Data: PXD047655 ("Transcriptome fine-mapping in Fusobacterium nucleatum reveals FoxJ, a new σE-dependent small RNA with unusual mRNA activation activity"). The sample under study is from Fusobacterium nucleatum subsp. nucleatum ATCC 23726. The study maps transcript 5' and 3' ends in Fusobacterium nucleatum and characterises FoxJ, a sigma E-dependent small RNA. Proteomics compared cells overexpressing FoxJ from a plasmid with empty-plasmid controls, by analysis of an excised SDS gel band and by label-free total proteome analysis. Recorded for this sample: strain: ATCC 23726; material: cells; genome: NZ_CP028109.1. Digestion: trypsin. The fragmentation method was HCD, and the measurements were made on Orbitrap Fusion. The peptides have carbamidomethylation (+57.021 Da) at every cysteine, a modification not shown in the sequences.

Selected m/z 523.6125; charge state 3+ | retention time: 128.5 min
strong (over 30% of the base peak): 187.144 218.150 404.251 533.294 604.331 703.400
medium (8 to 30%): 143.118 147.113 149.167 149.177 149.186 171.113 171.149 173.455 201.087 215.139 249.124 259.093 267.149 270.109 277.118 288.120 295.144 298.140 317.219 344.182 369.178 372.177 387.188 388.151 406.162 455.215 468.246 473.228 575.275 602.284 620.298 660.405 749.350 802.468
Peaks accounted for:
147.113	y1 +K
218.150	y2 +A
317.219	y3 +V
404.251	y4 +S
533.294	y5 +E
267.149	y5++
604.331	y6 +A
703.400	y7 +V
802.468	y8 +V
215.139	b2 +TL
344.182	b3 +E
473.228	b4 +E
620.298	b5 +F
455.215	b4-H2O
602.284	b5-H2O
749.350	b6-H2O
187.144	a2
143.118	int. VA-CO
171.113	int. VA
201.087	int. AE
249.124	int. EF-CO
259.093	int. EE
270.109	int. AES-H2O
277.118	int. EF
288.120	int. AES
295.144	int. FF
372.177	int. LEE
387.188	int. VAES
388.151	int. EEF-H2O
406.162	int. EEF
Peptide call: TLEEFFVVAESVAK - 0.99
Elemental formula: C73H113N15O23
Calculated monoisotopic mass: 1567.8134 Da
Intensity explained: 84%
Backbone bonds with an ion: 12 of 13
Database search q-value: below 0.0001
From protein: Pyruvate kinase (pyk, D5RFQ4)
Residues: 427-440
Taxon: Fusobacterium nucleatum
Observed mass: 1567.816 Da